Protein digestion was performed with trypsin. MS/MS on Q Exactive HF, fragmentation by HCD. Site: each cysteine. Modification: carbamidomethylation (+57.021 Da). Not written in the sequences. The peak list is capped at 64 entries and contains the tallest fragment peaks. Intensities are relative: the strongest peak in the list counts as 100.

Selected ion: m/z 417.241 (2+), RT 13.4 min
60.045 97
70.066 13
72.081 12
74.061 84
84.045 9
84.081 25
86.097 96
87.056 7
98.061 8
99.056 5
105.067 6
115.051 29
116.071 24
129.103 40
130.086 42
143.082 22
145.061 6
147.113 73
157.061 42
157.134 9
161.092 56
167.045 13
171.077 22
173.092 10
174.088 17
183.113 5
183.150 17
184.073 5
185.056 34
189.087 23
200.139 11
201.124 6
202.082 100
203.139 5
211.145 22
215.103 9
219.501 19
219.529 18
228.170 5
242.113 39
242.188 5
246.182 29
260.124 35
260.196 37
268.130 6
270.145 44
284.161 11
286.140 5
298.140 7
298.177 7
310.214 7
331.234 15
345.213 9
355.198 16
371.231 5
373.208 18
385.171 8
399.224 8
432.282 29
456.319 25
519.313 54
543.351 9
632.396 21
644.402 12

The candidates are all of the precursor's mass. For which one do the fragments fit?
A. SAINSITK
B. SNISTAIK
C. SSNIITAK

The peptide is SNISTAIK (B). How many b and y ions match? 1 for A, 7 for B and 2 for C.

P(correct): 0.99
Peak identities: 202.082 -> b2+, 60.045 -> a1+, 86.097 -> immonium L/I, 74.061 -> immonium T, 147.113 -> y1+, 161.092 -> ST-CO internal, 519.313 -> y5+, 130.086 -> y1-NH3+, 129.103 -> y1-H2O+, 242.113 -> STA-H2O internal, 260.196 -> y2+, 260.124 -> STA internal, 185.056 -> b2-NH3+, 432.282 -> y4+, 84.081 -> immonium K-NH3, 189.087 -> ST internal, 171.077 -> ST-H2O internal, 632.396 -> y6+, 373.208 -> ISTA internal, 174.088 -> a2+, 331.234 -> y3+, 173.092 -> TA internal, 385.171 -> b4-NH3+, 87.056 -> immonium N, 298.140 -> b3-NH3+, 201.124 -> IS internal, 242.188 -> y2-H2O+, 184.073 -> b2-H2O+, 183.113 -> IS-H2O internal